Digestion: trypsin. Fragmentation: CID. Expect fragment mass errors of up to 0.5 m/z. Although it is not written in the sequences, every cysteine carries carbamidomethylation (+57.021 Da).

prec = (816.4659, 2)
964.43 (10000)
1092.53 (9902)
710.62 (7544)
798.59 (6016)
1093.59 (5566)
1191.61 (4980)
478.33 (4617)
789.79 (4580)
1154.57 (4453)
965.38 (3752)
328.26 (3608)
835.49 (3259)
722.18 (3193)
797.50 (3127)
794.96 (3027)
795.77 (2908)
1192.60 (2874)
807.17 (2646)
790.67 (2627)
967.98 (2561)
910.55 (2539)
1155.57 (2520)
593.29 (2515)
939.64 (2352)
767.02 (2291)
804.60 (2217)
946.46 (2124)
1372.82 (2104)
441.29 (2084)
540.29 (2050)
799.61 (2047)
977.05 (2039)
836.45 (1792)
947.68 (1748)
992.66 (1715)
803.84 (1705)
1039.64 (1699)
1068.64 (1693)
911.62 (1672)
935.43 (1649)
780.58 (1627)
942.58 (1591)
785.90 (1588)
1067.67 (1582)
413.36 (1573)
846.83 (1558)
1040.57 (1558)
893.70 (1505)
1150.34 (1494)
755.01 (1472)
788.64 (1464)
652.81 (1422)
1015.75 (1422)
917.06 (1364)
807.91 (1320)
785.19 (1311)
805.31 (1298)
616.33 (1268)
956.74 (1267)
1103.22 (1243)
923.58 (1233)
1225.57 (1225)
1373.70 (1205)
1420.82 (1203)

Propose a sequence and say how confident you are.
VLDIVKEIEDAFIK
Reliability: very high

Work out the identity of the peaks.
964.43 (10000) y8
1092.53 (9902) y9
710.62 (7544) y12^2
798.59 (6016) ?
1093.59 (5566) y9 M+1
1191.61 (4980) y10
478.33 (4617) y4
789.79 (4580) ?
1154.57 (4453) b10
965.38 (3752) y8 M+1
328.26 (3608) b3
835.49 (3259) y7
722.18 (3193) y6
797.50 (3127) b7
794.96 (3027) ?
795.77 (2908) ?
1192.60 (2874) y10 M+1
807.17 (2646) ?
790.67 (2627) ?
967.98 (2561) ?
910.55 (2539) b8
1155.57 (2520) b10 M+1
593.29 (2515) y5
939.64 (2352) ?
767.02 (2291) y13^2
804.60 (2217) ?
946.46 (2124) y8-18
1372.82 (2104) b12
441.29 (2084) b4
540.29 (2050) b5
799.61 (2047) ?
977.05 (2039) ?
836.45 (1792) y7 M+1
947.68 (1748) ?
992.66 (1715) ?
803.84 (1705) ?
1039.64 (1699) b9
1068.64 (1693) ?
911.62 (1672) b8 M+1
935.43 (1649) ?
780.58 (1627) ?
942.58 (1591) ?
785.90 (1588) ?
1067.67 (1582) ?
413.36 (1573) ?
846.83 (1558) ?
1040.57 (1558) ?
893.70 (1505) ?
1150.34 (1494) ?
755.01 (1472) ?
788.64 (1464) ?
652.81 (1422) y11^2
1015.75 (1422) ?
917.06 (1364) ?
807.91 (1320) ?
785.19 (1311) ?
805.31 (1298) ?
616.33 (1268) ?
956.74 (1267) ?
1103.22 (1243) ?
923.58 (1233) ?
1225.57 (1225) b11
1373.70 (1205) b12 M+1
1420.82 (1203) ?

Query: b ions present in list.
b3, b4, b5, b7, b8, b9, b10, b11 and b12.

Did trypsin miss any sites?
Cleavage was missed after K6, for a total of 1.

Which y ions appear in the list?
y4, y5, y6, y7, y8, y9, y10, y11, y12 and y13.